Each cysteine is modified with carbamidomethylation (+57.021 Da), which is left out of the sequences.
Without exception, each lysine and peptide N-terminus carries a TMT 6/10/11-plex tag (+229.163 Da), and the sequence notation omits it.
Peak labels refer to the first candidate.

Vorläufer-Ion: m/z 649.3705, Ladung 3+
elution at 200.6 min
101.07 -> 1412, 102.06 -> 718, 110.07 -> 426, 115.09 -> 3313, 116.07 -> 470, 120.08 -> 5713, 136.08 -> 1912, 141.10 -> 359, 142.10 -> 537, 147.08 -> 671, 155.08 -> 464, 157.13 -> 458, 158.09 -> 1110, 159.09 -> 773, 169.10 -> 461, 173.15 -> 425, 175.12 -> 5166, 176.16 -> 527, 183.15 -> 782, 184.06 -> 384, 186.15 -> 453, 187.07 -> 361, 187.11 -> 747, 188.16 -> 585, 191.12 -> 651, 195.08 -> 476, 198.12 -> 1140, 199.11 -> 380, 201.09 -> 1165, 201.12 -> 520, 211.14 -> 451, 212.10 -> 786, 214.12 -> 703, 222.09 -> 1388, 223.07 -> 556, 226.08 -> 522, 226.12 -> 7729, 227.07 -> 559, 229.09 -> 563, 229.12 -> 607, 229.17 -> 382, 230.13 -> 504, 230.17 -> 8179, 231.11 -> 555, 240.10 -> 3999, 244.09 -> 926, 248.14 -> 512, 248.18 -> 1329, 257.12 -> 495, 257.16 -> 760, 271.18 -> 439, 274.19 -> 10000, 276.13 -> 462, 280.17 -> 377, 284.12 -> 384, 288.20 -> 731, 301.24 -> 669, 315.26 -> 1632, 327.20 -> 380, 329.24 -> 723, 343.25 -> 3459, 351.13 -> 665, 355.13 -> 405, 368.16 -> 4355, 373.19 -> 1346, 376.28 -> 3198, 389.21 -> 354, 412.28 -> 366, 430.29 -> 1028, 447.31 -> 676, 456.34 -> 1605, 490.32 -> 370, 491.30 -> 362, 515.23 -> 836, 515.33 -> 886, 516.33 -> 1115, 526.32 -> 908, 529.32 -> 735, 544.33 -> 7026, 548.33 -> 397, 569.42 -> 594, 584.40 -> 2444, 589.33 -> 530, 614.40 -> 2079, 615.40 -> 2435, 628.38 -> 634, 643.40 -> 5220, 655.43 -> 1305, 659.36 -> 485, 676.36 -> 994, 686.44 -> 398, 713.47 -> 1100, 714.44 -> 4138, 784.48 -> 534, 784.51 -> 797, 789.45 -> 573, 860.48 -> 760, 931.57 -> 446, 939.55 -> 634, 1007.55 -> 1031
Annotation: {"175.12": "y1 +R", "274.19": "y2 +V", "389.21": "y3 +D", "589.33": "y5 +SL", "676.36": "y6 +S", "789.45": "y7 +L", "860.48": "y8 +A", "1007.55": "y9 +F", "343.25": "b1 +I", "430.29": "b2 +S", "544.33": "b3 +N", "643.40": "b4 +V", "714.44": "b5 +A", "939.55": "b7 +PQ", "158.09": "y1-NH3", "257.16": "y2-NH3", "412.28": "b2-H2O", "526.32": "b3-H2O", "315.26": "a1", "516.33": "a3", "615.40": "a4", "686.44": "a5", "373.19": "internal PQF", "101.07": "Imm-Q", "120.08": "Imm-F", "230.17": "tag ion"}
Ranking:
1. ISNVAPQFALSSLDVR (99%)
Modifications: only the fixed ones; Monoisotopic mass: 1945.0836 Da; Protein match: Glycosyl transferase family 28 C-terminal domain-containing protein (EHUX00137_LOCUS23598, A0A7S3SMV5); Species: Emiliania huxleyi; Order not fixed by the main ion series: P6-Q7, S12-L13

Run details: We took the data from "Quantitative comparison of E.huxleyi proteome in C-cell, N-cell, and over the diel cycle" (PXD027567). Sample source (organism): Emiliania huxleyi. Proteolysis was carried out with trypsin. For these measurements the instrument was Q Exactive HF and fragmentation was done by HCD.